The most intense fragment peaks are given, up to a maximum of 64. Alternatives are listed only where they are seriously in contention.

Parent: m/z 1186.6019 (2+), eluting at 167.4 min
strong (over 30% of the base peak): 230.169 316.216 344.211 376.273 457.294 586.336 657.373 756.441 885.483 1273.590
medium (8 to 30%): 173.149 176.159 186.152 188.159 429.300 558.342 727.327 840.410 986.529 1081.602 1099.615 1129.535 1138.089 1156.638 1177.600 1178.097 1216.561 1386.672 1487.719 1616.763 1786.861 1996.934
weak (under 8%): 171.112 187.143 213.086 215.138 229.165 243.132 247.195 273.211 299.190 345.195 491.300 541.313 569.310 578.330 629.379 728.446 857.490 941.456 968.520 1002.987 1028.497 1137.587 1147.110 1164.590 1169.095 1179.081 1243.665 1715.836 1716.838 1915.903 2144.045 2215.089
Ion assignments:
376.273: y1
491.300: y2
578.330: y3
727.327: y4
840.410: y5
941.456: y6
1028.497: y7
1129.535: y8
1216.561: y9
1273.590: y10
1386.672: y11
1487.719: y12
1616.763: y13
1715.836: y14
1786.861: y15
1915.903: y16
344.211: b1
457.294: b2
586.336: b3
657.373: b4
756.441: b5
885.483: b6
986.529: b7
1099.615: b8
1156.638: b9
1243.665: b10
1996.934: b17
569.310: b3-NH3
968.520: b7-H2O
1081.602: b8-H2O
316.216: a1
429.300: a2
558.342: a3
629.379: a4
728.446: a5
857.490: a6
1177.600: prec-H2O^2
1178.097: prec-NH3^2
171.112: int AV
187.143: int TL-CO
215.138: int TL
243.132: int LE
230.169: whole tag
1716.838: y14 M+1
Call: [TMT6plex]-NLEAVETLGSTSTIC[Methylthio]SDK[TMT6plex]
Match probability: 99%
Runners-up: nothing close
Mods: a TMT 6/10/11-plex tag on the N-terminus, methylthio (MMTS) blocking on C15 and a TMT 6/10/11-plex tag on K18
Elemental formula: C93[13C]8H172N22[15N]2O36S2
Precursor error: -5.2 ppm
Explained intensity: 89%
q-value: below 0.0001

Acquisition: The study's record names Mus musculus and Rattus norvegicus. Proteins digested with trypsin, TMT 10-plex labelled, pooled, high-pH RP fractionated; biotinylated (formerly S-nitrosated) peptides enriched by avidin affinity; nano-LC C18 on Orbitrap, data-dependent CID MS/MS. Cleaved with trypsin. Acquisition was done on Q Exactive HF.